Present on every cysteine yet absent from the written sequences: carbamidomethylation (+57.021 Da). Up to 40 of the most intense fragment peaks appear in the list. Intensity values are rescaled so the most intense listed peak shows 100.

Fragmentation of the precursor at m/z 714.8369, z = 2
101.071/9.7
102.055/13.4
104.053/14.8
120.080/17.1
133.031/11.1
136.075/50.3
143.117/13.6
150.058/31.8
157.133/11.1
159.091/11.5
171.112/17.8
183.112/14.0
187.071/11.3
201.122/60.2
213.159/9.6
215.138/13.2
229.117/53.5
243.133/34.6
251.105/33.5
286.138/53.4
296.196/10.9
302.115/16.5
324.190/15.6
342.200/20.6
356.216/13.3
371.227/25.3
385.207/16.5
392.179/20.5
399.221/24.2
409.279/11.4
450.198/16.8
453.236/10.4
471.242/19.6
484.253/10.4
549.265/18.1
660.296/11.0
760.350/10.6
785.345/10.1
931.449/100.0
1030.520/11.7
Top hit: DLYANTVLSGGSTM - 60%
Marked peaks: imm(M) = 104.053; imm(Y) = 136.075; y1 = 150.058; a2 = 201.122; b2 = 229.117; y2 = 251.105; b3 = 392.179; internal YANT = 450.198; b6-H2O = 660.296; b7-NH3 = 760.350

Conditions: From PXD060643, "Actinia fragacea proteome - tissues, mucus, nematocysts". Source species: Actinia fragacea. The protease here was trypsin. Spectra were recorded on Q Exactive HF using HCD fragmentation.